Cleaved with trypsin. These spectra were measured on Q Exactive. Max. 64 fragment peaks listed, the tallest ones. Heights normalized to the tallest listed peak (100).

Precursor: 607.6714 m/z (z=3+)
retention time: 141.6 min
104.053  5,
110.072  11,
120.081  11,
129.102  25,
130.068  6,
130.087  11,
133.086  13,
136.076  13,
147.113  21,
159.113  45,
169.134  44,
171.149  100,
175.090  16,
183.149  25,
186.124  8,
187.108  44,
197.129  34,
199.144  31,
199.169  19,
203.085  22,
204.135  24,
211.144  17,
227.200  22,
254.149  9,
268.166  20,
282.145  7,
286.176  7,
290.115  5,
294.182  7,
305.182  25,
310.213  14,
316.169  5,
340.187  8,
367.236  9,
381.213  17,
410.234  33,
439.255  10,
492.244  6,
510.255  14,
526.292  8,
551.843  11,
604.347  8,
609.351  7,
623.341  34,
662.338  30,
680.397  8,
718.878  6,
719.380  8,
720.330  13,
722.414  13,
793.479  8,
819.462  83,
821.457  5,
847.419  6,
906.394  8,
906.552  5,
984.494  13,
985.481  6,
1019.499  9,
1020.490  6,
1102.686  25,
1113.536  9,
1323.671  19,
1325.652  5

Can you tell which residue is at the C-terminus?
K, that is, lysine.

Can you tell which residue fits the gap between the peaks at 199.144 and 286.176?
They sit 87.032 apart, and that matches serine (S) (residue mass 87.032).

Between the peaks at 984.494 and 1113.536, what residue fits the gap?
Measured gap 129.042 versus residue mass 129.043: a match to glutamate (E).

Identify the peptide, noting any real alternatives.
#1 VVSVLPIEHQDWLTGK, 99%

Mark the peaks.
a2 171.149
y2-NH3 187.108
b2 199.144
y11^2 662.338
y1-H2O 129.102
y3 305.182
y2 204.135
y1 147.113
b3-H2O 268.166
y11 1323.671
int(VLP) 310.213
int(PIEHQD) 720.330
y8 984.494
immonium H 110.072
y1-NH3 130.087
b4-H2O 367.236
y9 1113.536
y5 604.347
y2-H2O 186.124
int(PIE) 340.187
y6 719.380
b3 286.176
y12^2 718.878

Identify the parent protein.
Ig-like domain-containing protein (A0A8I3RZS1), residues 320 to 335 (shared; other genes: 8).

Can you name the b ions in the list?
b2 and b3.